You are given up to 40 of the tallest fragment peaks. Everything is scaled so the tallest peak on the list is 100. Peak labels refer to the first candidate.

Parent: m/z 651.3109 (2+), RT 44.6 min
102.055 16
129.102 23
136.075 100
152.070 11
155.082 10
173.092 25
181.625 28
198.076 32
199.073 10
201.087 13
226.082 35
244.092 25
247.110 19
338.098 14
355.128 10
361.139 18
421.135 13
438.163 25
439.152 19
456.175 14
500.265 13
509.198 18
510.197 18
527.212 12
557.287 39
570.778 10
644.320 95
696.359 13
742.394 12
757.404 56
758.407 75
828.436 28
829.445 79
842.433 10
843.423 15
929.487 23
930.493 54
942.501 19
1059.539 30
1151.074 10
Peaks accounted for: 247.110 is y2 +PM, 500.265 is y4 +PR, 557.287 is y5 +G, 644.320 is y6 +S, 757.404 is y7 +L, 828.436 is y8 +A, 929.487 is y9 +T, 244.092 is b2 +EN, 226.082 is b2-H2O, 355.128 is b3-H2O, 456.175 is b4-H2O, 527.212 is b5-H2O, 102.055 is a1
Putative peptide: ENETALSGPRPM - 99%
PTMs: none
Formula: C53H88N16O20S
Precursor mass error: -0.7 ppm
Intensity explained: 35%
Bond coverage: 8 of 11
Specificity: one end was not made by the enzyme
Residues whose order the peaks leave open: E1-N2, P9-R10, P11-M12

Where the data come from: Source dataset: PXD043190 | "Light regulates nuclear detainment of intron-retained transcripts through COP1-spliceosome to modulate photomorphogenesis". The sample originates from Arabidopsis thaliana. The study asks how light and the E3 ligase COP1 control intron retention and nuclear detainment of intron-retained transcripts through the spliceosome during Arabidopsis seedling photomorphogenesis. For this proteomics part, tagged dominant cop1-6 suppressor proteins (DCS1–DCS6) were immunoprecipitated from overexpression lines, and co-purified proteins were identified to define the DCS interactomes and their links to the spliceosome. The sample: genotype: DCS1 overexpression (YFP tag); treatment: immunoprecipitation bait DCS1 (YFP tag). The digest was prepared with trypsin. The spectra come from Orbitrap Fusion, and fragmentation was by HCD.